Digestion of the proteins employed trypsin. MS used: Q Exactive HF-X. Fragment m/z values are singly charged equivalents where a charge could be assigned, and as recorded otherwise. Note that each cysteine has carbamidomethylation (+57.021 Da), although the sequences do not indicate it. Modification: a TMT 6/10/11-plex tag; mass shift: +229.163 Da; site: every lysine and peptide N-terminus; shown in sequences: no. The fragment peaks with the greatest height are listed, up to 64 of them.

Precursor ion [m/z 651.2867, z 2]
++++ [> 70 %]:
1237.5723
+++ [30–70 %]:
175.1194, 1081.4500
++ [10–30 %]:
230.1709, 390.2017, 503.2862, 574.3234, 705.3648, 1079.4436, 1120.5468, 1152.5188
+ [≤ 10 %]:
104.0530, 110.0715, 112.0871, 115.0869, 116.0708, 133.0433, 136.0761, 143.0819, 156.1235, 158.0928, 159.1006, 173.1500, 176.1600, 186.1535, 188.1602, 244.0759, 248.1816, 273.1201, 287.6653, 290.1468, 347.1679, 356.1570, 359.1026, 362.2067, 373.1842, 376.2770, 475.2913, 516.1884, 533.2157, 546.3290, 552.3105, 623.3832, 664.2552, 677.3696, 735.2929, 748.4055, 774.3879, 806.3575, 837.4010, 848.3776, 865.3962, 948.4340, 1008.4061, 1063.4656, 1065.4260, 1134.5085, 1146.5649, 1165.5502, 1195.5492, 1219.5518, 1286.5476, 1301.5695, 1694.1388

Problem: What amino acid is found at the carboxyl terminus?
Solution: Arginine, i.e. R.

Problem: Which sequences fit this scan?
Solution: CIAMCM[+15.9949]DR
Match probability: 99%
Other candidates: none in contention

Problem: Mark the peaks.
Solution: y1 = 175.12, y2 = 290.15, b1 = 390.20, b2 = 503.29, b3 = 574.32, b4 = 705.36, b5 = 865.40, y1-NH3 = 158.09, y2-NH3 = 273.12, y3-CH4SO = 373.18, y4-CH4SO = 533.22, y5-CH4SO = 664.26, y6-CH4SO = 735.29, y7-CH4SO = 848.38, b6-CH4SO = 948.43, b7-CH4SO = 1063.47, a1 = 362.21, a2 = 475.29, a3 = 546.33, a4 = 677.37, a5 = 837.40, p = 1301.57, Imm-M = 104.05, Imm-R-NH3 = 112.09, Imm-C(cam) = 133.04, whole tag = 230.17

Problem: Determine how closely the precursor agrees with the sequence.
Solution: Since the calculated m/z is 651.2872, the error works out to -0.8 ppm.

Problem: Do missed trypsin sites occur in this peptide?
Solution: Zero.